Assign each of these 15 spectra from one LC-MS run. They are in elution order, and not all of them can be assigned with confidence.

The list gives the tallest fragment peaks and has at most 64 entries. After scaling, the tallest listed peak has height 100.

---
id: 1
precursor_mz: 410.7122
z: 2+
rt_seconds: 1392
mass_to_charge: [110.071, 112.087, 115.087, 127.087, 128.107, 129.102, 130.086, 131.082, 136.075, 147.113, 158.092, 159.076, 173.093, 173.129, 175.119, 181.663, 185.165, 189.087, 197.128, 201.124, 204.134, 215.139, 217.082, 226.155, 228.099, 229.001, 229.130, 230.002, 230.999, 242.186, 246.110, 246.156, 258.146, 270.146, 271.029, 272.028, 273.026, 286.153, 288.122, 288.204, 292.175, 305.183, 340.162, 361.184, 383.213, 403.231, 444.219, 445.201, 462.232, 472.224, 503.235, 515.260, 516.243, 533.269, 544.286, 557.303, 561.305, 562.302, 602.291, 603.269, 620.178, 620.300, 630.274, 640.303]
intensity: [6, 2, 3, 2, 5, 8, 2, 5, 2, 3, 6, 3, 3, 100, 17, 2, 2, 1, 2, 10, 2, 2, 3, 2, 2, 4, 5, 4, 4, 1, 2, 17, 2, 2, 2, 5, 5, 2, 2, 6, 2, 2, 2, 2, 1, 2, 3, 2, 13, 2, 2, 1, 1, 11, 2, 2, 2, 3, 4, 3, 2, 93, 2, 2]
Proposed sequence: SISASEAR
Reliability: almost certain
Next best: nothing close
Molecular formula: C32H57N11O14
Monoisotopic mass: 819.4086 Da
Species: Mycobacterium tuberculosis
Matched peaks: imm R-17 112.087 | internal-SA-28 131.082 | y1-17 158.092 | internal-SA 159.076 | a2 173.129 | y1 175.119 | internal-SE-28 189.087 | b2 201.124 | internal-SE 217.082 | internal-SAS-18 228.099 | y2-17 229.130 | internal-SAS 246.110 | y2 246.156 | b3-18 270.146 | internal-ASE 288.122 | y4-18 444.219 | y4-17 445.201 | y4 462.232 | y5-18 515.260 | y5-17 516.243 | y5 533.269 | y6-18 602.291 | y6-17 603.269 | y6 620.300

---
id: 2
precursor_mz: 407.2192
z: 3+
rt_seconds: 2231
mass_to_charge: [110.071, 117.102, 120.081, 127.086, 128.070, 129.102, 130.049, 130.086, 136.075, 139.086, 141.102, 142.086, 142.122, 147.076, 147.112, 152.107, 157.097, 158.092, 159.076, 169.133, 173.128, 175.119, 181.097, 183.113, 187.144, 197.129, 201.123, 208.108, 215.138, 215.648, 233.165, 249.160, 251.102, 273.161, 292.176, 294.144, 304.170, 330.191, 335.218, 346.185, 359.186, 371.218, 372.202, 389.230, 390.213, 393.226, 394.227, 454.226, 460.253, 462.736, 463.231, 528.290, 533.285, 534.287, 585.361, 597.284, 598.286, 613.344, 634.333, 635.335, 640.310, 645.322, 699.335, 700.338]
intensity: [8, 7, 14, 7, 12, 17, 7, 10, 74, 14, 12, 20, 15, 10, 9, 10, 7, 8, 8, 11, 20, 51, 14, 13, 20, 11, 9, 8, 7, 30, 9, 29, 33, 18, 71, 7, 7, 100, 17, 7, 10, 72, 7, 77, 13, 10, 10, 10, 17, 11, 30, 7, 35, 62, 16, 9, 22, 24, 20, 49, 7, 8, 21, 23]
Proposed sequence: SLGAALREAM(ox)GK
Reliability: about even
Next best: nothing close
Matched peaks: y1-18 129.102 | y1-17 130.086 | y1 147.112 | a2 173.128 | b2-18 183.113 | b2 201.123

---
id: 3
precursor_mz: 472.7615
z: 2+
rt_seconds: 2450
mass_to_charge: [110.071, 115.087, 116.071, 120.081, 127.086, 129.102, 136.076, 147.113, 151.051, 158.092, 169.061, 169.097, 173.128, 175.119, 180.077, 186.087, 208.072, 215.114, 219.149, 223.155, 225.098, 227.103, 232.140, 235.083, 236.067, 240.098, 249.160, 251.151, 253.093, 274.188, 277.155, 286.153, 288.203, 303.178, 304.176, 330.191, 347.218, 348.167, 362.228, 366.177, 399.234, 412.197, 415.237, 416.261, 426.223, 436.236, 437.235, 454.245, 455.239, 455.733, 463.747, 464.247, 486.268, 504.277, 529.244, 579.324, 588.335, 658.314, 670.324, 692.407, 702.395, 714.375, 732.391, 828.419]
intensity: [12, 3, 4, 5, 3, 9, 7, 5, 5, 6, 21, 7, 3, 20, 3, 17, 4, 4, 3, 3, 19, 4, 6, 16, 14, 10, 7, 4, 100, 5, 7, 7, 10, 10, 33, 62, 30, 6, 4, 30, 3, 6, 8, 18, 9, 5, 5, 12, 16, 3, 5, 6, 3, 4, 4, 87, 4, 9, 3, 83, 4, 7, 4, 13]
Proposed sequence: (ac)-LGGSALTAGR
Reliability: more likely than not
Next best: (ac)-LGGSATLAGR [less likely]
These differ by one swap of neighbours.
Matched peaks (best match): y1-17 158.092 | y1 175.119 | y2-17 215.114 | y2 232.140 | y3-17 286.153 | y3 303.178 | p-17^2+ 464.247

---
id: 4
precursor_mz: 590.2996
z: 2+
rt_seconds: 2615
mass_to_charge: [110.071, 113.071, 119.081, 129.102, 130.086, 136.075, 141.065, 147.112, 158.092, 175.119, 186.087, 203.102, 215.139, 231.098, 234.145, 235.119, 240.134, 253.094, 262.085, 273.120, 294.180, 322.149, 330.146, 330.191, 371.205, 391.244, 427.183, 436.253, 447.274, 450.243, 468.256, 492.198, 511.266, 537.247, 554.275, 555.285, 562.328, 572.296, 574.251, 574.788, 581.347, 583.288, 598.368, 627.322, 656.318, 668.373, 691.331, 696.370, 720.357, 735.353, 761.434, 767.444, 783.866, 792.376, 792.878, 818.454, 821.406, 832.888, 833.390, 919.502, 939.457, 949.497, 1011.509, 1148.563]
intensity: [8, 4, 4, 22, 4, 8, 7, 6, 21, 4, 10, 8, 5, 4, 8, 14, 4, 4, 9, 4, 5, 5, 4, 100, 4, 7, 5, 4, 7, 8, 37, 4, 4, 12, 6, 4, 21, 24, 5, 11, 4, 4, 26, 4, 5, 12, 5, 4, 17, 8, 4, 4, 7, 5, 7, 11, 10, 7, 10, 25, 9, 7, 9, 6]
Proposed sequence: TEKTPDDVFK
Reliability: highly likely
Next best: nothing close
Molecular formula: C52H82N12O19
Monoisotopic mass: 1178.5819 Da
Species: Mycobacterium tuberculosis
Matched peaks: y1-18 129.102 | y1-17 130.086 | y1 147.112 | a2 203.102 | b2 231.098 | y2 294.180 | y6 720.357 | y7 821.406 | y8 949.497
Probably mixed in: NANSAYHDEVSLPHSK [z=3] - b2 186.087 | y2 234.145 | y3 371.205 | y4 468.256 | y6 668.373 | y7 767.444 | y9 1011.509 | y10 1148.563

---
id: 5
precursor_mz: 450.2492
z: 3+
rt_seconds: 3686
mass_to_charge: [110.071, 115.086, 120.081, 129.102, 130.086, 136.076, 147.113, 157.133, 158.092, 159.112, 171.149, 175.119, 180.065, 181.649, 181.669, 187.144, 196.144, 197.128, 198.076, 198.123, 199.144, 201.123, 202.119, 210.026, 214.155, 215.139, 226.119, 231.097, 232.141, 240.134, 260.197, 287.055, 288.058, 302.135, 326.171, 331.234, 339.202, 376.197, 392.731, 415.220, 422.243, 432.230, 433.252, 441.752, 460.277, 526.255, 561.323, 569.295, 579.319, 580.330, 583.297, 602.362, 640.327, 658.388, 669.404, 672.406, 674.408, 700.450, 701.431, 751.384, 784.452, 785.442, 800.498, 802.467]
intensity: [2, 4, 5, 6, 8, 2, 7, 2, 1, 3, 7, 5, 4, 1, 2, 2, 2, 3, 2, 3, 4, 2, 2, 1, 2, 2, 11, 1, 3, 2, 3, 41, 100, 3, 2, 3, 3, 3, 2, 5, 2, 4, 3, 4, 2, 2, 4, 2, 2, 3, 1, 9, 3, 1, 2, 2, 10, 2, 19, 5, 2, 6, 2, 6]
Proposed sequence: QLLSGVPAHVDGR
Reliability: highly likely
Next best: nothing close
Molecular formula: C58H97N19O18
Monoisotopic mass: 1347.7259 Da
Species: Mycobacterium tuberculosis
Matched peaks: imm H 110.071 | y1-17 158.092 | y1 175.119 | a2 214.155 | y2 232.141 | y7^2+ 376.197 | y5 583.297 | y7 751.384

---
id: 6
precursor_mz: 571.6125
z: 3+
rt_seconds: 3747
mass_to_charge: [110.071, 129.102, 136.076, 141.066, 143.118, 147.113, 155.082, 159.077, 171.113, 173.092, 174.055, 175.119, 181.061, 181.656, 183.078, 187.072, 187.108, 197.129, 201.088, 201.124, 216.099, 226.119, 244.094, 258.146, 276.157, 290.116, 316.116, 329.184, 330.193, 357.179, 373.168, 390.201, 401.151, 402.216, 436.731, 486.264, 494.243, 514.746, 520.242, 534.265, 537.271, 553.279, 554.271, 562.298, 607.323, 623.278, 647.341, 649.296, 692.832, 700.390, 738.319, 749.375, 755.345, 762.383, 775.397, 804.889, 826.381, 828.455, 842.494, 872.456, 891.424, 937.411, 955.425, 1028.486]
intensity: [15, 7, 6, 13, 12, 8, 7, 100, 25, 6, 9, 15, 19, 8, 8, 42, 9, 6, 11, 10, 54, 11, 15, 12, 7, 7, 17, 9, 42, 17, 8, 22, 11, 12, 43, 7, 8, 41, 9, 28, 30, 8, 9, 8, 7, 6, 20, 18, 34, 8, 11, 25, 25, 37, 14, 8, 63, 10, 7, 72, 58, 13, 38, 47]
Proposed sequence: SQLGADIHEIDNSASR
Reliability: almost certain
Next best: nothing close
Molecular formula: C69H113N23O28
Monoisotopic mass: 1711.8125 Da
Species: Mycobacterium tuberculosis
Matched peaks: imm H 110.071 | y1 175.119 | b2 216.099 | internal-GAD 244.094 | b3 329.184 | internal-LGAD 357.179 | y4-18 402.216 | y9^2+ 514.746 | y5 534.265 | y6 649.296 | y13^2+ 692.832 | y14^2+ 749.375 | y7 762.383 | y15-17^2+ 804.889 | y8 891.424 | y9 1028.486

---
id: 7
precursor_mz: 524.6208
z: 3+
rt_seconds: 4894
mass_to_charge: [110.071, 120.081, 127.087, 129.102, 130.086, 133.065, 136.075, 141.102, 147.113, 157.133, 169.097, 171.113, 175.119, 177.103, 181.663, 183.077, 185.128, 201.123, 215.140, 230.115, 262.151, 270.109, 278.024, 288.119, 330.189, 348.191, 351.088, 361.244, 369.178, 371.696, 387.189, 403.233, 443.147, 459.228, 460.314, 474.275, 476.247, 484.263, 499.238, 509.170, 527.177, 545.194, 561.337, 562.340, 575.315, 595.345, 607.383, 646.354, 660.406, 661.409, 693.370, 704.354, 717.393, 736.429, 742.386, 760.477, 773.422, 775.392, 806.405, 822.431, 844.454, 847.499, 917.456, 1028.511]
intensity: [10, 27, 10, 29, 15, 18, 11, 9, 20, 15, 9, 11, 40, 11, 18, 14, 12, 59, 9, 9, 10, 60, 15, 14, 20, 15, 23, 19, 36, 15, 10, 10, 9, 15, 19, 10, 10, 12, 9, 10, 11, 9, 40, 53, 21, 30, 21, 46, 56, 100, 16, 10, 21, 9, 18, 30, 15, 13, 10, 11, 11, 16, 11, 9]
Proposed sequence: TPPTVVM(ox)LAGLQGSGK
Reliability: highly likely
Next best: nothing close
Molecular formula: C68H118N18O22S
Monoisotopic mass: 1570.8389 Da
Species: Mycobacterium tuberculosis
Matched peaks: y1-18 129.102 | y1-17 130.086 | y1 147.113 | a2 171.113 | y5-17^2+ 230.115 | y4 348.191 | y5-17 459.228 | y5 476.247 | b6 595.345 | y7 646.354 | y8 717.393 | b7 742.386

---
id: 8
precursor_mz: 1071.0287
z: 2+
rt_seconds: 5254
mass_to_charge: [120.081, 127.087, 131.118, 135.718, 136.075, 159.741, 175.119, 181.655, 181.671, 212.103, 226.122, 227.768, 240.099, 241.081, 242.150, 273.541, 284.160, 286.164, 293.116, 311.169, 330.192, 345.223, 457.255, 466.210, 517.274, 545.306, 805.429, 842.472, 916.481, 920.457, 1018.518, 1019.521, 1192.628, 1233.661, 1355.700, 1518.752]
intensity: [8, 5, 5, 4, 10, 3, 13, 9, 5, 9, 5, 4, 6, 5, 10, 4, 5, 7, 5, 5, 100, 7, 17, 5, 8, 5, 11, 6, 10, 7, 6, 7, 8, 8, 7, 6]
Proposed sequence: TPGATDKDYYLGNVTAEGLR
Reliability: highly likely
Next best: nothing close
Molecular formula: C93H145N25O33
Monoisotopic mass: 2140.0437 Da
Species: Mycobacterium tuberculosis
Matched peaks: imm Y 136.075 | y1 175.119 | y3 345.223 | y5 545.306 | y9 916.481 | y11 1192.628 | y12 1355.700

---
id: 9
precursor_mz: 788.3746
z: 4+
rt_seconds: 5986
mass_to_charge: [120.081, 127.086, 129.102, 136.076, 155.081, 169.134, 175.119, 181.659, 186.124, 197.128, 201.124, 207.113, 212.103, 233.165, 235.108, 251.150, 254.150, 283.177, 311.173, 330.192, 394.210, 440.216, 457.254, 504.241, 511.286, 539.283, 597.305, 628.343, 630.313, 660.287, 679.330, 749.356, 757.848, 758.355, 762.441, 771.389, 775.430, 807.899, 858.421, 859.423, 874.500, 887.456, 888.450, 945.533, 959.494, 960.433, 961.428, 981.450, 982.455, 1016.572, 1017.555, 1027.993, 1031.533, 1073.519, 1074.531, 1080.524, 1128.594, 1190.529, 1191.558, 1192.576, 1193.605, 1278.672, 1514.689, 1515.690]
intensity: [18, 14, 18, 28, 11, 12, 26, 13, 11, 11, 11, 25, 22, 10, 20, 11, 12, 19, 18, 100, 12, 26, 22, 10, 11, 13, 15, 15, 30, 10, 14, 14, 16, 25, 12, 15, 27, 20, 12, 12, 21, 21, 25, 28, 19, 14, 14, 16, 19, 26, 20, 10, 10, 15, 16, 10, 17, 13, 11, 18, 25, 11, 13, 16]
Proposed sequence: LHEGQTTMTVPGGVEVPVETDDIDHFGNR
Reliability: about even
Next best: nothing close
Matched peaks: imm F 120.081 | y1 175.119 | b2 251.150 | y5 630.313 | b7-18 749.356 | y13^2+ 757.848 | y13^2+ M+1 758.355 | y7 858.421 | y7 M+1 859.423 | b9-18 981.450 | b9-18 M+1 982.455 | b10-18 1080.524 | y22^2+ 1192.576 | y13 1514.689 | y13 M+1 1515.690
Probably mixed in: VAQDFAAVATDLVTR [z=2] - y7 775.430 | y8 874.500 | y9 945.533 | y10 1016.572 | y12 1278.672

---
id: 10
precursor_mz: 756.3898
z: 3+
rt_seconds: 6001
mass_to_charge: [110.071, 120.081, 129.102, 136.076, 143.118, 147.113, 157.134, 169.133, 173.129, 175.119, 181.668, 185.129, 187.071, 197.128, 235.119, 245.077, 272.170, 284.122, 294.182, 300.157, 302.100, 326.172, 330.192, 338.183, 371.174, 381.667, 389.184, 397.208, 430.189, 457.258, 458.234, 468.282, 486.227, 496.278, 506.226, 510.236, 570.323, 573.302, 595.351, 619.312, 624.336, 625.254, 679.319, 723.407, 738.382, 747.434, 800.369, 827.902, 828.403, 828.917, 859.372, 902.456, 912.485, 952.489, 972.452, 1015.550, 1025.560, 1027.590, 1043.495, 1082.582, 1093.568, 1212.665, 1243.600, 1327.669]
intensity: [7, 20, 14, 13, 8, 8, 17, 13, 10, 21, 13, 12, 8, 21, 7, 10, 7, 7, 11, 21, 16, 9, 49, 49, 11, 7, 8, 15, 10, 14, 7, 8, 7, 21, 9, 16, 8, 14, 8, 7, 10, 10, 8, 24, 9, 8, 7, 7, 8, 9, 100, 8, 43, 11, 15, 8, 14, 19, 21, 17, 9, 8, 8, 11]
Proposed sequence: VPVEAVQPGFSLAIPHDGDYR
Reliability: almost certain
Next best: nothing close
Molecular formula: C103H155N27O31
Monoisotopic mass: 2266.1382 Da
Species: Mycobacterium tuberculosis
Matched peaks: imm H 110.071 | imm F 120.081 | imm Y 136.076 | internal-LA-28 157.134 | a2 169.133 | y1 175.119 | internal-LA 185.129 | b2 197.128 | internal-PH 235.119 | internal-VEA 300.157 | internal-PVE 326.172 | y2 338.183 | y6^2+ 381.667 | internal-PGFS 389.184 | internal-PVEA 397.208 | y7^2+ 430.189 | a5 468.282 | b5 496.278 | y4 510.236 | internal-PGFSLA 573.302 | b6 595.351 | internal-PVEAVQ 624.336 | y5 625.254 | b7 723.407 | y15-18^2+ 827.902 | y15-17^2+ 828.403 | y7 859.372 | y8 972.452 | y9 1043.495 | b11-18 1093.568 | y11 1243.600

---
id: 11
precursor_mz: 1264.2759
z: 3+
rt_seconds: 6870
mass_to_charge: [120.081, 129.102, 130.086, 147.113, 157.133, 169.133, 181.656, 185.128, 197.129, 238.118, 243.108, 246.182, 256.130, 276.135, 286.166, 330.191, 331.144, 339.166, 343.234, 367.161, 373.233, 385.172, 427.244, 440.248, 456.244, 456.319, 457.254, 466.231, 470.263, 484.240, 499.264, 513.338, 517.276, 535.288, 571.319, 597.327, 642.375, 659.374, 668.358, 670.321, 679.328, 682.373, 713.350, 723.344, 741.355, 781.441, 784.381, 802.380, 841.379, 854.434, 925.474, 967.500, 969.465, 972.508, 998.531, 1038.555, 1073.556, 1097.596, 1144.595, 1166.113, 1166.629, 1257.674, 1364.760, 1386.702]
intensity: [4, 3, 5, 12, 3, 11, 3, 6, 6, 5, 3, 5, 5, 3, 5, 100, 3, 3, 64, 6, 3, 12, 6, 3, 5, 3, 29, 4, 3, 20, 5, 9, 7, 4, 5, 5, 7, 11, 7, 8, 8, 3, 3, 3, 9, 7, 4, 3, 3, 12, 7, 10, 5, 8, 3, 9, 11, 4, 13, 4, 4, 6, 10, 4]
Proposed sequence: IALPGTEVWAIDGDGC(cam)FQMTNQELATC(cam)AVEGIPVK
Reliability: highly likely
Next best: nothing close
Molecular formula: C165H260N42O54S3
Monoisotopic mass: 3789.8052 Da
Species: Mycobacterium tuberculosis
Matched peaks: imm F 120.081 | y1-18 129.102 | y1-17 130.086 | y1 147.113 | a2 157.133 | b2 185.128 | internal-PGT-18 238.118 | y2 246.182 | internal-PGT 256.130 | internal-C(cam)AV 331.144 | y3 343.234 | internal-PGTE 385.172 | y4 456.319 | internal-PGTEV 484.240 | y5 513.338 | y6 642.375 | internal-PGTEVW 670.321 | b7 682.373 | b8 781.441 | y9 972.508 | b10 1038.555 | y10 1073.556 | y11 1144.595 | y12 1257.674 | y13 1386.702

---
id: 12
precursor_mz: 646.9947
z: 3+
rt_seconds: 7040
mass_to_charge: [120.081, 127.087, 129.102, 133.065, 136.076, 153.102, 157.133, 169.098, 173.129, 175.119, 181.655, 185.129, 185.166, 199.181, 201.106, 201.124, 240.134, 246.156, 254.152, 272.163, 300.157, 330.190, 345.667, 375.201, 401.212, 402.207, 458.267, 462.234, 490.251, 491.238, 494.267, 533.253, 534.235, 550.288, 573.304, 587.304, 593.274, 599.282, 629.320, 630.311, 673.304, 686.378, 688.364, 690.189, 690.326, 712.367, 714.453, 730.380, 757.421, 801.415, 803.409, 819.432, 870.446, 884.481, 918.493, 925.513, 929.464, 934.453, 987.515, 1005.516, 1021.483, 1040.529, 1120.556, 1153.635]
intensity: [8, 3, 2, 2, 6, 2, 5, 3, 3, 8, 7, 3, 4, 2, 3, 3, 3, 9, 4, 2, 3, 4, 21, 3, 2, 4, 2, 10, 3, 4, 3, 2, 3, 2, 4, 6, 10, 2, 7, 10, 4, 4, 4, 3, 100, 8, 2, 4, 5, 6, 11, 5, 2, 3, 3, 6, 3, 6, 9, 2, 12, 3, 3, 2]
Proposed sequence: LASLFESAVSMLPMSEAR
Reliability: almost certain
Next best: nothing close
Molecular formula: C84H139N21O27S2
Monoisotopic mass: 1937.9591 Da
Species: Mycobacterium tuberculosis
Matched peaks: imm F 120.081 | a2 157.133 | internal-SL-28 173.129 | y1 175.119 | b2 185.129 | internal-SL 201.124 | y2 246.156 | b3-18 254.152 | b3 272.163 | y6^2+ 345.667 | y3 375.201 | y7^2+ 402.207 | y4 462.234 | y5 593.274 | y6-17 673.304 | y6 690.326 | b7-18 730.380 | b8-18 801.415 | y7 803.409 | b8 819.432 | b9 918.493 | y8 934.453 | b10-18 987.515 | b10 1005.516 | y9 1021.483 | y10 1120.556

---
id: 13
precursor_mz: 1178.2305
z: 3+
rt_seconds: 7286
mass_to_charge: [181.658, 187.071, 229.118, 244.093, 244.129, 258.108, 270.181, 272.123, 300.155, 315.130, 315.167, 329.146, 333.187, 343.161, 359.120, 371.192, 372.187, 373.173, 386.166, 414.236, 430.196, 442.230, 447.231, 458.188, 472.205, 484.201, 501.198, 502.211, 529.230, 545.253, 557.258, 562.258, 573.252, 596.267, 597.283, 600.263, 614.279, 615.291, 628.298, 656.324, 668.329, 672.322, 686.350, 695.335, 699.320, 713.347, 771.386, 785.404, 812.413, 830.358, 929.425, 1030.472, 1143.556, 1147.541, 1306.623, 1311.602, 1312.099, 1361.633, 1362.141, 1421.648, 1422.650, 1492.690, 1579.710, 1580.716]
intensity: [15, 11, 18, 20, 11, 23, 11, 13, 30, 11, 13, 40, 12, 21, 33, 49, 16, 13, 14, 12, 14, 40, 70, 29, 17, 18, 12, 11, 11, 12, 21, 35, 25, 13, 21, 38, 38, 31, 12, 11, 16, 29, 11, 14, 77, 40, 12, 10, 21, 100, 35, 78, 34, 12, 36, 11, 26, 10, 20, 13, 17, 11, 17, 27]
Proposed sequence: AAIDAGDVVVAEESGVIEEVSADYITVMHDNGTR
Reliability: almost certain
Next best: nothing close
Molecular formula: C149H238N40O57S
Monoisotopic mass: 3531.6675 Da
Species: Mycobacterium tuberculosis
Matched peaks: internal-DA 187.071 | internal-ID 229.118 | internal-DAG 244.093 | internal-SGV 244.129 | internal-VVA 270.181 | internal-GDV 272.123 | internal-AID 300.155 | y3 333.187 | internal-AGDV 343.161 | internal-DAGD 359.120 | b4 371.192 | internal-ESGV 373.173 | a5 414.236 | b5 442.230 | y4 447.231 | y5 562.258 | b7-18 596.267 | b7 614.279 | b8-18 695.335 | y6 699.320 | b8 713.347 | b9 812.413 | y7 830.358 | y8 929.425 | y9 1030.472 | y10 1143.556 | y11 1306.623 | y24^2+ 1311.602 | y24^2+ M+1 1312.099 | y12 1421.648 | y12 M+1 1422.650 | y13 1492.690 | y14 1579.710 | y14 M+1 1580.716

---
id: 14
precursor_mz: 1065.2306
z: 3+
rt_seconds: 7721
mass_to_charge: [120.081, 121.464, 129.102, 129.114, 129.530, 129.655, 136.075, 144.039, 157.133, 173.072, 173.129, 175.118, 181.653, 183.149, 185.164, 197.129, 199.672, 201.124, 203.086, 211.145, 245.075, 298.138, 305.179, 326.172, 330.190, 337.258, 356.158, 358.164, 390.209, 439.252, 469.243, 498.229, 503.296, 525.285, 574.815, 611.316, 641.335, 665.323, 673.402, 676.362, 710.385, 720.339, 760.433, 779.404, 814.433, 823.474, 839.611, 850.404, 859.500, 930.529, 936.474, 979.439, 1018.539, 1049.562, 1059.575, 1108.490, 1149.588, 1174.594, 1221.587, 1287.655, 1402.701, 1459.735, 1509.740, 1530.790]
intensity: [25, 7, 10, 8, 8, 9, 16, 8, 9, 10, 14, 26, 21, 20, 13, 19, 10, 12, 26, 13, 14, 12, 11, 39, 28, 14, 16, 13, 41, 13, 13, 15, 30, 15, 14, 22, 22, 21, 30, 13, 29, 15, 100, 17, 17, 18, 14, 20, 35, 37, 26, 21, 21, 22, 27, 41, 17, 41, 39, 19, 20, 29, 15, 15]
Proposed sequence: MAVPIDLPSGQQLVLTAGDLDEAVSGLLTNR
Reliability: highly likely
Next best: nothing close
Molecular formula: C138H233N37O47S
Monoisotopic mass: 3192.6700 Da
Species: Mycobacterium tuberculosis
Matched peaks: imm R 129.114 | y1 175.118 | b2 203.086 | internal-PID 326.172 | y3 390.209 | internal-PIDL 439.252 | internal-PSGQQ 498.229 | y4 503.296 | internal-PSGQQL 611.316 | y6 673.402 | y7 760.433 | y8 859.500 | y9 930.529 | y10 1059.575 | y11 1174.594 | y13 1402.701 | y14 1459.735 | y15 1530.790

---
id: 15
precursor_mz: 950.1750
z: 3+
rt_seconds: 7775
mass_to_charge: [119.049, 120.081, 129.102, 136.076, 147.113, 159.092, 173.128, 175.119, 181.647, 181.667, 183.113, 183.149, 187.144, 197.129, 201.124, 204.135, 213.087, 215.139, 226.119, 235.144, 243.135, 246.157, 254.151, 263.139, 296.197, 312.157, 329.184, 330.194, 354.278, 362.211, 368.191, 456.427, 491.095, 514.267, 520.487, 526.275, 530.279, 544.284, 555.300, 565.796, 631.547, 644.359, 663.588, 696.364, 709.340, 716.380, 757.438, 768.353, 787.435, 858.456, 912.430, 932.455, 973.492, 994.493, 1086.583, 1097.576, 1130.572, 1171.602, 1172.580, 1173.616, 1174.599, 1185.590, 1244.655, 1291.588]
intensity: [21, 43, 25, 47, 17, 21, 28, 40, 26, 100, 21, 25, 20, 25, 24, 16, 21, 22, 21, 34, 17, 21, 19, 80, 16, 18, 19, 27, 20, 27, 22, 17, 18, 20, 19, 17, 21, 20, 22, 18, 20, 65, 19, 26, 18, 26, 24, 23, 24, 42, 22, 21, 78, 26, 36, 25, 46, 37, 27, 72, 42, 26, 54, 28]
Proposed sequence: VYVPFTVSSIGQAAAIASLDAADELLAR
Reliability: highly likely
Next best: nothing close
Molecular formula: C128H206N32O41
Monoisotopic mass: 2847.5018 Da
Species: Mycobacterium tuberculosis
Matched peaks: imm F 120.081 | imm Y 136.076 | y1 175.119 | a2 235.144 | y2 246.157 | b2 263.139 | b3 362.211 | y6 716.380 | y7 787.435 | y8 858.456 | y9 973.492 | y10 1086.583 | y11 1173.616 | y12 1244.655

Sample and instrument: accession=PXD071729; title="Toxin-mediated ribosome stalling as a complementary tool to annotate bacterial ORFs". Species: Mycobacterium tuberculosis H37Rv. Digestion enzyme: trypsin. These spectra were measured on Orbitrap Eclipse.